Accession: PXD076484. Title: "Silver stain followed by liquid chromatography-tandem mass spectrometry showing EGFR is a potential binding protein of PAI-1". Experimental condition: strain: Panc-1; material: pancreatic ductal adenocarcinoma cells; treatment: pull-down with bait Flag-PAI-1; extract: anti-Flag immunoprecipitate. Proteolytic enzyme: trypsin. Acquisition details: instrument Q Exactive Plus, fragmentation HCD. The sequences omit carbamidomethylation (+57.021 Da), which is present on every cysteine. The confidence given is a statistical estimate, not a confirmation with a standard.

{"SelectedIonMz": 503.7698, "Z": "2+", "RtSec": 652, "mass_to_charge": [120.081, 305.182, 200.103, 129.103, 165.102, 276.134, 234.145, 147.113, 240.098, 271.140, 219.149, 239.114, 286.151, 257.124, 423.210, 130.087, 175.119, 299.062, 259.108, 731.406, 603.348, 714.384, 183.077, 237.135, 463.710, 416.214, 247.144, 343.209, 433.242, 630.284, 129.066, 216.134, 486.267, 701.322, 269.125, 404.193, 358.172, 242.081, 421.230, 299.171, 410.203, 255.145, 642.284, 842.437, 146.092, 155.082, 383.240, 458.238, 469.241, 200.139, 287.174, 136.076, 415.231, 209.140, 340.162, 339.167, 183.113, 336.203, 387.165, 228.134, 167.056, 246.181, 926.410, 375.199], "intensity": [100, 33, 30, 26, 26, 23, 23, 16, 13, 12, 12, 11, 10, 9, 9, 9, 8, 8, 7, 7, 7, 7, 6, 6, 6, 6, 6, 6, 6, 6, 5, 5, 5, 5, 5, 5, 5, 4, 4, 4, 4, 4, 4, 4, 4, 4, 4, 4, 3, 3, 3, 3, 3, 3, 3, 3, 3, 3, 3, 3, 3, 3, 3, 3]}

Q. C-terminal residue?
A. K (lysine).

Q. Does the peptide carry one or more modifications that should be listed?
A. Modifications to report: none.

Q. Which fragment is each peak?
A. imm. F at 120.081 | y1-H2O at 129.103 | y1-NH3 at 130.087 | y1 at 147.113 | int. AQ at 200.103 | int. QV-CO at 200.139 | y2-H2O at 216.134 | int. QV at 228.134 | y2 at 234.145 | int. QQ at 257.124 | b2-NH3 at 259.108 | int. AQA at 271.140 | b2 at 276.134 | y3-H2O at 287.174 | int. QVA at 299.171 | y3 at 305.182 | int. AQAS at 358.172 | b3-NH3 at 387.165 | b3 at 404.193 | y4-H2O at 415.231 | y4-NH3 at 416.214 | y8-H2O 2+ at 421.230 | y4 at 433.242 | y5-H2O at 486.267 | y6 at 603.348 | y7-NH3 at 714.384 | y7 at 731.406 | y8-NH3 at 842.437

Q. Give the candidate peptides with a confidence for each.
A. FQQVAQASK [near certain, 99%]

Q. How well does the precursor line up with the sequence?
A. Calculation gives m/z 503.7694, hence an error of +0.7 ppm.

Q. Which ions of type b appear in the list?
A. b2 and b3.

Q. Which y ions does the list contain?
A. y1, y2, y3, y4, y6 and y7.